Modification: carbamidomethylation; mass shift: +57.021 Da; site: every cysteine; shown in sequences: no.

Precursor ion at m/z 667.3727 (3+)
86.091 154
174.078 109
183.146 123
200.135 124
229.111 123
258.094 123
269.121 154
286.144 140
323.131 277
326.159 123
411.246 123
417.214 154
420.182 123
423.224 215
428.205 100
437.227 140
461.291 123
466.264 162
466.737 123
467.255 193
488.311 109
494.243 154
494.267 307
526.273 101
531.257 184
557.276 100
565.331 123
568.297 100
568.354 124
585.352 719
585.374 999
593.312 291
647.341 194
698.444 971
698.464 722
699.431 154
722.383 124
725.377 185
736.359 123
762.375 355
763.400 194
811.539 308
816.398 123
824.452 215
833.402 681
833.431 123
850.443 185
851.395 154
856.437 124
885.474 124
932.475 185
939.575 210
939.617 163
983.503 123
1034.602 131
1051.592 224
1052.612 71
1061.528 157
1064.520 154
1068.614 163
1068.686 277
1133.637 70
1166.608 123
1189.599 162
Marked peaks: y8 at 1068.61; b7 at 762.38; b8 +A at 833.40; b8++ at 417.21; b9 +V at 932.48; b9++ at 466.74; y3-NH3 at 411.25; y8-NH3 at 1051.59
First choice: TPESPLHAVQLRWGPRR [low]

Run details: Taxon: Homo sapiens. Conditions of this sample: strain: 201B7 induced pluripotent stem cell line (passage 32); material: cell lysate tryptic digest. Digestion was done with trypsin. The instrument was TripleTOF 5600.